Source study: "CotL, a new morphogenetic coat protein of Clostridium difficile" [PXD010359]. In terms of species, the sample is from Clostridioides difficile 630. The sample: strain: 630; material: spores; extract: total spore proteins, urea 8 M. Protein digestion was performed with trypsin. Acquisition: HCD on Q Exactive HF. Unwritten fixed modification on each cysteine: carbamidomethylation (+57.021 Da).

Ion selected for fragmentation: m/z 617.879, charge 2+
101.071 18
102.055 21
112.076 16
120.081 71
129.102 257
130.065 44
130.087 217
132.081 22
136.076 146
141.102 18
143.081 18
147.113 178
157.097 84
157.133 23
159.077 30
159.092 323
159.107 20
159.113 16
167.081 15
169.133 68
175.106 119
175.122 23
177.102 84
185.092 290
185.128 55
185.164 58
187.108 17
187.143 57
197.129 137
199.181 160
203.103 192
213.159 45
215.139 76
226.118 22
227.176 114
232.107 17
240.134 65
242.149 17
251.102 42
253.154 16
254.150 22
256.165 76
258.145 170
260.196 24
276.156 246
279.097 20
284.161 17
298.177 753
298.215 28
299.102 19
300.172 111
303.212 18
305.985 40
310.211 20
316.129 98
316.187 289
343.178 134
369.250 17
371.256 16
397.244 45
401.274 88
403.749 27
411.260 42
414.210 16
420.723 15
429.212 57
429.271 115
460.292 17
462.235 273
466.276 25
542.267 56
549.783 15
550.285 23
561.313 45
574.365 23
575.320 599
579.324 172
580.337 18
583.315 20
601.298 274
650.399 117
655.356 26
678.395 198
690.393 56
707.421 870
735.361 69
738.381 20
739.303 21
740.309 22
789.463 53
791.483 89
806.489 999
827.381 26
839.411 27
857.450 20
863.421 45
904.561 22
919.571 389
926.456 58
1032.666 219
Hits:
  TTLIVGAIYRK [high]
Elemental formula: C57H99N15O15 | Intensity explained: 59% | Protein match: Tellurium resistance protein terD2 (terD2, Q186J0) | Location: 165-175 | Species: Clostridioides difficile | Neutral mass: 1233.743 Da | Order not shown by the fragments: A7-I8
Ion assignments: 129.10 is y(1)-H2O; 130.09 is y(1)-NH3; 136.08 is Imm-Y; 147.11 is y(1); 157.10 is int(VG); 157.13 is int(AI-CO); 175.11 is a(2); 185.09 is b(2)-H2O; 185.13 is int(AI); 185.16 is int(IV-CO); 187.14 is int(TL-CO); 197.13 is int(TL-H2O); 199.18 is int(LI-CO); 203.10 is b(2); 213.16 is int(IV); 215.14 is int(TL); 227.18 is int(LI); 242.15 is int(GAI); 298.18 is b(3)-H2O; 303.21 is y(2); 316.19 is b(3); 401.27 is a(4); 403.75 is y(7)++; 411.26 is b(4)-H2O; 429.27 is b(4); 460.29 is y(8)++; 466.28 is y(3); 650.40 is y(5); 690.39 is y(6)-NH3; 707.42 is y(6); 789.46 is y(7)-NH3; 806.49 is y(7); 919.57 is y(8); 1032.67 is y(9)